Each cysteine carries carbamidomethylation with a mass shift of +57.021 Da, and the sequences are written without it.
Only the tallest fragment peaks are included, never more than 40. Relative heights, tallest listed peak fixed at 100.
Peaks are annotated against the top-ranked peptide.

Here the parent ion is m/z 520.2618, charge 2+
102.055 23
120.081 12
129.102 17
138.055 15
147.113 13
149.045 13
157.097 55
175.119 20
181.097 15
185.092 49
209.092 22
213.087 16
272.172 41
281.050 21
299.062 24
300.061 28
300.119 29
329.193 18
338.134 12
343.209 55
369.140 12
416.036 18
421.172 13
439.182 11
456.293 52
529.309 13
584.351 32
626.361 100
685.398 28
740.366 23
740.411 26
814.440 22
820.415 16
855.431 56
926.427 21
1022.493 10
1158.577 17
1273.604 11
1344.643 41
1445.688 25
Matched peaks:
mz,ion
157.097,a2
175.119,y1
185.092,b2
272.172,y2
300.119,b3
329.193,y3
529.309,y5
626.361,y6
740.411,y7
855.431,y8
Sequence: (+26)-SADNPSIGPR (medium, 70%)
Measured neutral mass: 1038.509 Da

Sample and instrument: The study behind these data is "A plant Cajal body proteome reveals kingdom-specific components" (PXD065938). Biological source: Nicotiana benthamiana. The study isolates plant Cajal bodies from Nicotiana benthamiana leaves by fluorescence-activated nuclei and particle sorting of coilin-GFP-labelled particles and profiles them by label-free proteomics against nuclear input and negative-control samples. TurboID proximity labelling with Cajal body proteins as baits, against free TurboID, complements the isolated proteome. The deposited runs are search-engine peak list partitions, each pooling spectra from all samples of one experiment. Experimental condition: material: leaf nuclear fractions and isolated Cajal bodies; extract: fluorescence-activated sorted nuclei and particles, crosslink reversed; method: label-free, Orbitrap Exploris 480, top20 HCD; pooled peak list. The protease used was trypsin. Charge deconvolution was applied to those fragments whose charge was readable.